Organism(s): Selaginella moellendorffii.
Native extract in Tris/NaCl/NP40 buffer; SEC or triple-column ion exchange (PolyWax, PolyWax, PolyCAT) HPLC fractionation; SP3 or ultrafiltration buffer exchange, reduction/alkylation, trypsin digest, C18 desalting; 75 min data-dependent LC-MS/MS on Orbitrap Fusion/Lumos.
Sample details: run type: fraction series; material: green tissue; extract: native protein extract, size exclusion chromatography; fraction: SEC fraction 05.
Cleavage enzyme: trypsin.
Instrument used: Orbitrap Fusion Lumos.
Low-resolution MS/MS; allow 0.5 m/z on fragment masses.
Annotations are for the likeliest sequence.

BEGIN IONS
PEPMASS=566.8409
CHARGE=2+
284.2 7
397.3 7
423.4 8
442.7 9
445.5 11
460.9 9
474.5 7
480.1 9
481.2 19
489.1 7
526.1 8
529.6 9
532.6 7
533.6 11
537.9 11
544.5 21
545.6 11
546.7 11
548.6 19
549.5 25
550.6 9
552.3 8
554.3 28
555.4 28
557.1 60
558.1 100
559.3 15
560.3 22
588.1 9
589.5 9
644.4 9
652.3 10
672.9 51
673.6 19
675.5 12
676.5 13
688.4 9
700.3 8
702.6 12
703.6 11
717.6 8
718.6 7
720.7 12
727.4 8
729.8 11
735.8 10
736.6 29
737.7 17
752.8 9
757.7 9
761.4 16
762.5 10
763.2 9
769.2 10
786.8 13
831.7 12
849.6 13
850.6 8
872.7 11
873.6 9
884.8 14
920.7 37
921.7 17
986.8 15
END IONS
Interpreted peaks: 445.5 [y5], 736.6 [y7], 849.6 [y8], 920.7 [y9], 460.9 [y9^2], 397.3 [b4], 986.8 [b10], 532.6 [a5], 717.6 [a7], 558.1 [p-H2O^2], 737.7 [y7 isotope], 850.6 [y8 isotope], 921.7 [y9 isotope]
Call: VLALYQGLGAK, 99%
Modified residues: none; Error: +1.8 ppm; Bonds covered: 5 of 10; Neutral mass: 1131.667 Da; Order not fixed by the main ion series: V1-L2, Y5-Q6, G7-A10